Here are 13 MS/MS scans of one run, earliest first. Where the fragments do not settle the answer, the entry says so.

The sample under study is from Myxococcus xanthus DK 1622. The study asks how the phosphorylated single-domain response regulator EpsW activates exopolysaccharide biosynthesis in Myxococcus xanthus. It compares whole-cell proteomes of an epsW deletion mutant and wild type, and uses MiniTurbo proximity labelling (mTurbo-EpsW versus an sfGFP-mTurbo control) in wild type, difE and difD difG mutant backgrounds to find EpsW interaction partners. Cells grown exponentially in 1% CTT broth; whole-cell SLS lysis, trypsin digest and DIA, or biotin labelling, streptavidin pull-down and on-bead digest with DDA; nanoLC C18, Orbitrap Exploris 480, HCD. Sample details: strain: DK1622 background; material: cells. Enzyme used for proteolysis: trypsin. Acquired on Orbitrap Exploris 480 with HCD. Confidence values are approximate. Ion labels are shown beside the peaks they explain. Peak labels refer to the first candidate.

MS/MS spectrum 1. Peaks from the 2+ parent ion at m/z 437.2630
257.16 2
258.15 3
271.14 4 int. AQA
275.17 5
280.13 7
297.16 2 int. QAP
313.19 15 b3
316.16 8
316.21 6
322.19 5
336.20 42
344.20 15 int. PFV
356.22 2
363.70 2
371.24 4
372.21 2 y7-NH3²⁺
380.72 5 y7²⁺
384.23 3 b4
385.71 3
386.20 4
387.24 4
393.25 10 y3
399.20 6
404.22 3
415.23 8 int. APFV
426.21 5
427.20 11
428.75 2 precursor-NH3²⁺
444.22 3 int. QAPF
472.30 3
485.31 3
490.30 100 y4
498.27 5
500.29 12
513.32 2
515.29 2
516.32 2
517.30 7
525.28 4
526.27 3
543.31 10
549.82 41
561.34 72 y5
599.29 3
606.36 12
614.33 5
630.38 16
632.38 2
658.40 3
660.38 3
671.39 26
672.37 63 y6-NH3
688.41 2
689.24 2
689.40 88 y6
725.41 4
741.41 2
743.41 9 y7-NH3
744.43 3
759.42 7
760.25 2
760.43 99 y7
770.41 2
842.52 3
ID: LAQAPFVK (secure)

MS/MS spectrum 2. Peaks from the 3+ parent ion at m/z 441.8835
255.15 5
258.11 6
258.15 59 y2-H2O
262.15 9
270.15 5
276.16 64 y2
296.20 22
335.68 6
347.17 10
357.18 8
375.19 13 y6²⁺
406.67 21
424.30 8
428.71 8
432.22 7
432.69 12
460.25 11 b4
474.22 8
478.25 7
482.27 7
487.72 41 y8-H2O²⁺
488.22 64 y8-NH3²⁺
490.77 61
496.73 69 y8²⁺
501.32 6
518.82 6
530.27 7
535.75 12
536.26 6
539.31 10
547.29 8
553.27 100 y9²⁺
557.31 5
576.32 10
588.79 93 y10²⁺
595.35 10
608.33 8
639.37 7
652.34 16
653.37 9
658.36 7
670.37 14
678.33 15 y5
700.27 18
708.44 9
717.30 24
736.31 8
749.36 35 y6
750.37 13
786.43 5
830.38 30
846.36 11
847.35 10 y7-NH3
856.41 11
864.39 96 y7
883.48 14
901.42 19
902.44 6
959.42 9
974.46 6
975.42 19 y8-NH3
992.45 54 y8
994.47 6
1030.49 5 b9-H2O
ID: FAIQDAMRDEK (secure)

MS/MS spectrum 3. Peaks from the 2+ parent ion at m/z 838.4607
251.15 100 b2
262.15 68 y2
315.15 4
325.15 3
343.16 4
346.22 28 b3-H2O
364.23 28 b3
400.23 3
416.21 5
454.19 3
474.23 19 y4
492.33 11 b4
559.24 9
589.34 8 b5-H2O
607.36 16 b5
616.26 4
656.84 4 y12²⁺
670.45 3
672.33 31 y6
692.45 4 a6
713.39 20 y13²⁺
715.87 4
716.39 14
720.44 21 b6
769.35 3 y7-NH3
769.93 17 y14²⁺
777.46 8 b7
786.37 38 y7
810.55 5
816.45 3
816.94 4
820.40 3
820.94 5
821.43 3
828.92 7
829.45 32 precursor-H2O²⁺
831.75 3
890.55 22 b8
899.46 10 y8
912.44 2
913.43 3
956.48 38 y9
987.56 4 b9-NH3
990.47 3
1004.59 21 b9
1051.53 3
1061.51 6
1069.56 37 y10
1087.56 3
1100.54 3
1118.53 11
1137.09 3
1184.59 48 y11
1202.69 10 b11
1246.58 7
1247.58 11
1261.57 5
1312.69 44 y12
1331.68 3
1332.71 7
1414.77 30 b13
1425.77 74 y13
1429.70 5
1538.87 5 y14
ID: HLLKDLGINPTPDSR (secure)

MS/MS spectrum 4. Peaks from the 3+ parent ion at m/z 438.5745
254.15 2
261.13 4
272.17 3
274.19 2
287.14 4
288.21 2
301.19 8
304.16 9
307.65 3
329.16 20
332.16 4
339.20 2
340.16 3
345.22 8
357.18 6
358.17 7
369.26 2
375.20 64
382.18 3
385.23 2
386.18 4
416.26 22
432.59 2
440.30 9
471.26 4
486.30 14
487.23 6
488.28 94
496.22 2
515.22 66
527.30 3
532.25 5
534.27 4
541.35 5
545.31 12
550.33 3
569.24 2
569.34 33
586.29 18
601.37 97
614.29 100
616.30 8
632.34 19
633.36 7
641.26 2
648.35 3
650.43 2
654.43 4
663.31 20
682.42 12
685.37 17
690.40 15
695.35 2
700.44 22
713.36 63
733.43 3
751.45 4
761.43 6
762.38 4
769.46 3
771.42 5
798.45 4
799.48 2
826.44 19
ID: not identified

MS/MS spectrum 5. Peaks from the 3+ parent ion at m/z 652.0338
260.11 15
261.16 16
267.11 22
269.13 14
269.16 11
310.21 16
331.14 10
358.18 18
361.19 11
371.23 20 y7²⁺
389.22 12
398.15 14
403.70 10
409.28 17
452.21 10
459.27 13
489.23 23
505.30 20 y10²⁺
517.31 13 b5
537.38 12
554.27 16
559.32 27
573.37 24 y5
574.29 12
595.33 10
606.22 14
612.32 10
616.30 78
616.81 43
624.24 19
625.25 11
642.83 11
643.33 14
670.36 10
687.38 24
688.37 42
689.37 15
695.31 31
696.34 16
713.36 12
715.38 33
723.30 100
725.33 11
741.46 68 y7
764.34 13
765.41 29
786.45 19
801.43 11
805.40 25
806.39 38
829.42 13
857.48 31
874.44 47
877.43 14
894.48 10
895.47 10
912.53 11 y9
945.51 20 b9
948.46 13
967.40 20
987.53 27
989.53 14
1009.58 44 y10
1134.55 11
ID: KFVAAVQNSPGNPATALLR (probable)

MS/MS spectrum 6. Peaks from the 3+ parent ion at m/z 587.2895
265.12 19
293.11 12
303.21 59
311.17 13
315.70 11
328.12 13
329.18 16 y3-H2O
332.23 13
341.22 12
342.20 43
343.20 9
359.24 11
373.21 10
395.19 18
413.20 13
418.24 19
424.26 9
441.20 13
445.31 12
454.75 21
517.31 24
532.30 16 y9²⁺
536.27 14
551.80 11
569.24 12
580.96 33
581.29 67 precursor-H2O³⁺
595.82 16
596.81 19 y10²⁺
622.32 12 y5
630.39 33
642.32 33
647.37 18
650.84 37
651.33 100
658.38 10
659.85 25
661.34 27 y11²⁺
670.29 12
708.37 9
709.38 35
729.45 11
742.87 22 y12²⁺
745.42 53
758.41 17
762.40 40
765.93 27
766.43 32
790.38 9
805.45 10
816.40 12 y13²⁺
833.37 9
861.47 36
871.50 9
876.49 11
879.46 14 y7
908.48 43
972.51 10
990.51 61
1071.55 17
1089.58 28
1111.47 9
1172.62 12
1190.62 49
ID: QFYEEALEKFQEAK (probable)
Apparently also in the isolation window: DLLVQTVEVDSDLKGK, charge 3, m/z 586.99; its peaks: y3 332.23, b3 342.20, y4 445.31, y6 647.37, y7 762.40, y8 861.47, y9 990.51, y10 1089.58, y11 1190.62

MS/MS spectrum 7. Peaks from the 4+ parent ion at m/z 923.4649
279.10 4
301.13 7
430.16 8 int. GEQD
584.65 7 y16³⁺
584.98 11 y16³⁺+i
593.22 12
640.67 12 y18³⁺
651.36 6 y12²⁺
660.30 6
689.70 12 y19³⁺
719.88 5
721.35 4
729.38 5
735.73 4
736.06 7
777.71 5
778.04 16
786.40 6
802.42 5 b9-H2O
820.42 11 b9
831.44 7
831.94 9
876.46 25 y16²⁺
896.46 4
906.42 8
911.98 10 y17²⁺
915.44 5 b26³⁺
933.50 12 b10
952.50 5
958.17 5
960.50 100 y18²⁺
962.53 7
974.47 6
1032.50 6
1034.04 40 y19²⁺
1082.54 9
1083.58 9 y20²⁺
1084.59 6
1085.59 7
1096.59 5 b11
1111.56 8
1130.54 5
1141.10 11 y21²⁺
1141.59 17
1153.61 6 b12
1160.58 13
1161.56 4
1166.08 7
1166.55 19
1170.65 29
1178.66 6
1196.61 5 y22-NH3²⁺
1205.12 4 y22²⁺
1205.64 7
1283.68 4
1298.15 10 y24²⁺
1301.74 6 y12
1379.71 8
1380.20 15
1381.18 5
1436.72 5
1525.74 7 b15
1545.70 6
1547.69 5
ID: VIFSSTGGAIYGEQDVFPAPESHPTRPISPYGVSK (probable)

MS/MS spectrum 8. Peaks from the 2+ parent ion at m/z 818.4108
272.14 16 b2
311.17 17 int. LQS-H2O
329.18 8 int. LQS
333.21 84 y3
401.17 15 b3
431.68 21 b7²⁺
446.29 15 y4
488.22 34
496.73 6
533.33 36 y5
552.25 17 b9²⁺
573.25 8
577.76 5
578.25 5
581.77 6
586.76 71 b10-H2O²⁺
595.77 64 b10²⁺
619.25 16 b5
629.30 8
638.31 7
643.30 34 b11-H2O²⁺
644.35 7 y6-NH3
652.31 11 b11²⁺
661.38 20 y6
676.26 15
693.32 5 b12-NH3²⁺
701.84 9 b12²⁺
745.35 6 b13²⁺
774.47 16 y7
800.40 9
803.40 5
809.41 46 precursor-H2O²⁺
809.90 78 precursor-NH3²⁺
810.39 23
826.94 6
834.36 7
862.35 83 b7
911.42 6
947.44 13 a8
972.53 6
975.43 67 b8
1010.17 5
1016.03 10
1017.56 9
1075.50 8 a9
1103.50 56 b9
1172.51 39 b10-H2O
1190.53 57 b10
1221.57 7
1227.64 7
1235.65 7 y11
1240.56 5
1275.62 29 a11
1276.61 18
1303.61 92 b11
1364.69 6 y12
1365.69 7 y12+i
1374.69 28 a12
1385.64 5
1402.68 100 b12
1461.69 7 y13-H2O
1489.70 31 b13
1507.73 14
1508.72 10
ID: RDESMGWLQSIVSK (secure)

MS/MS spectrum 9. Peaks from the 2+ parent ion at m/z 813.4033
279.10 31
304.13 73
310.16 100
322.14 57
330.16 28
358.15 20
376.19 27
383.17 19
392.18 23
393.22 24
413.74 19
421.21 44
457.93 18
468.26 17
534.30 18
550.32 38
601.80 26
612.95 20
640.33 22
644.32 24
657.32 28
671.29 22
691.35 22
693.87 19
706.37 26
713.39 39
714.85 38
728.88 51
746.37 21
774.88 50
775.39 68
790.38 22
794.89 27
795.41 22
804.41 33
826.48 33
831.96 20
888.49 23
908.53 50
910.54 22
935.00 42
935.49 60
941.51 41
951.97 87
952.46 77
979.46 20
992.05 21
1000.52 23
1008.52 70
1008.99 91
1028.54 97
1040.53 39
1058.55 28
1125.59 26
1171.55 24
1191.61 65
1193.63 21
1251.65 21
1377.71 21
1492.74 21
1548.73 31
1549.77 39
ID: none found

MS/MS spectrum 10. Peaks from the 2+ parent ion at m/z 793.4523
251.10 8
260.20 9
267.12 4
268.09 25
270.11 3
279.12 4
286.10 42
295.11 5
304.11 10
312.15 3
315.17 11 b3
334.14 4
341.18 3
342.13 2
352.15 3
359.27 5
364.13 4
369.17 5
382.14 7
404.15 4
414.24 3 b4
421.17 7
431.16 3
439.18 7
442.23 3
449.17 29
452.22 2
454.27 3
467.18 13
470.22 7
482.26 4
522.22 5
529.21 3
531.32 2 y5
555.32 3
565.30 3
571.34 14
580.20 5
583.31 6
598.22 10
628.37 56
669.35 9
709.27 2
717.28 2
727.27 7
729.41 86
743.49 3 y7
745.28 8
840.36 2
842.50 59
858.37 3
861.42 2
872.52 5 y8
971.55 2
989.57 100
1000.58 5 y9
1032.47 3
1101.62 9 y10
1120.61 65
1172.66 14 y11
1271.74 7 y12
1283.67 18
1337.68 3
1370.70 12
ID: SNIVATQEVLTALAR (probable)
Apparently also in the isolation window: DTSYMFITGPDVIK, charge 2, m/z 793.89; its peaks: y2 260.20, b3 304.11, y3 359.27, b4 467.18, y5 571.34, b5 598.22, y6 628.37, y7 729.41, b6 745.28, y8 842.50, b7 858.37, y9 989.57, y10 1120.61, y11 1283.67, y12 1370.70

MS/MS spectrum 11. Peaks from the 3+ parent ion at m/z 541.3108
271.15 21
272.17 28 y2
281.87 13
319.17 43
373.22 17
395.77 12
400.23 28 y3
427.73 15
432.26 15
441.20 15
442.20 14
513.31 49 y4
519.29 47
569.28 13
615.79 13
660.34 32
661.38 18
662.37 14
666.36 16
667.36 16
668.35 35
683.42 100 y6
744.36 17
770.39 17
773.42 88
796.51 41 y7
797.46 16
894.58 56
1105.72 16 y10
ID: GTPTC(cam)PIVLGLLQPR (probable)

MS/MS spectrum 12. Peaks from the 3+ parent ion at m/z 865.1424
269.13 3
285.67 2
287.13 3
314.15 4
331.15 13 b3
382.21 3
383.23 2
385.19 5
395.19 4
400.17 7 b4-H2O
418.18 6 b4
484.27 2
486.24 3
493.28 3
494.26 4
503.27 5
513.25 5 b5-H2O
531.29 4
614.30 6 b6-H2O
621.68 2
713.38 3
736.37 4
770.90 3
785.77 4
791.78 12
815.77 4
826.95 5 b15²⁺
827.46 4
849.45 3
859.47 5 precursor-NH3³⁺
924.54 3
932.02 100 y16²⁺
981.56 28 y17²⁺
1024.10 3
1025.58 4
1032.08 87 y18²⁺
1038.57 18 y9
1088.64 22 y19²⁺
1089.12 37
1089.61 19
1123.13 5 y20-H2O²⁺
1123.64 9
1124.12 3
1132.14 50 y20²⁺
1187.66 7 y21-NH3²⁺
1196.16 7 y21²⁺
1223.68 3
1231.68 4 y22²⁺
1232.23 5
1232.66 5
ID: MAQSLTVPLLVMRDPAPLEAWVR (probable)

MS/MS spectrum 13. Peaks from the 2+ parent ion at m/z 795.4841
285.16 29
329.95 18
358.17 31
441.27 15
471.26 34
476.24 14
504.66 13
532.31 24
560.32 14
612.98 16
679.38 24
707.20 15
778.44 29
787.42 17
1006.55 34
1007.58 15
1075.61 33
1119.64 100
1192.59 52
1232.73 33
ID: no confident match
Part of the spectrum fits: SAAQILDIVFTNIGK, charge 2, m/z 795.45; its peaks: b4 358.17, b5 471.26, y5 532.31, y6 679.38, y7 778.44, y9 1006.55, y10 1119.64, y11 1232.73